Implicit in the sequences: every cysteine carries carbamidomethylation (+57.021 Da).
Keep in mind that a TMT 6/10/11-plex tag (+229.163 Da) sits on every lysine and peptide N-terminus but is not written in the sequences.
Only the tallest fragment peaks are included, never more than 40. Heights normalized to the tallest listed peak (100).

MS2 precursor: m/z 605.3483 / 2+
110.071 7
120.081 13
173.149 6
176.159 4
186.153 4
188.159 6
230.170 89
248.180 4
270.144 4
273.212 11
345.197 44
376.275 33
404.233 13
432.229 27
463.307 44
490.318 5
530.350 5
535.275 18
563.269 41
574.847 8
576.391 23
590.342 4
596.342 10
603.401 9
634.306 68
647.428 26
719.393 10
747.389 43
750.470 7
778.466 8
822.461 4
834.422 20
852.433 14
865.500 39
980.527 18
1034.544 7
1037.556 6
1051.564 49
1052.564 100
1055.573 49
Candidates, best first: {"DSMALSK": 0.99}
Modifications: only the fixed ones | Chemical formula: C46[13C]8H94N10[15N]2O16S | Monoisotopic mass: 1208.6841 Da | Share of listed intensity explained: 62% | Cleavages seen: 6 of 6 | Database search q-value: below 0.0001 | Source protein: L-serine dehydratase/L-threonine deaminase (Sds, Q8VBT2) | Location: 15-21 | Species: Mus musculus
Peak assignments: 376.275: y1 +K, 463.307: y2 +S, 576.391: y3 +L, 647.428: y4 +A, 778.466: y5 +M, 865.500: y6 +S, 345.197: b1 +D, 432.229: b2 +S, 563.269: b3 +M, 634.306: b4 +A, 747.389: b5 +L, 834.422: b6 +S, 404.233: a2, 535.275: a3, 719.393: a5, 596.342: p-18^2, 230.170: intact tag

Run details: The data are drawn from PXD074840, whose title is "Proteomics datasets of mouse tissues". The biological source of the sample is Mus musculus. Conditions of this sample: strain: C57BL/6N; sex: male and female mixed in TMT set. The digesting enzyme was trypsin. The measurements used Orbitrap Exploris 240 as the mass spectrometer and HCD for fragmentation.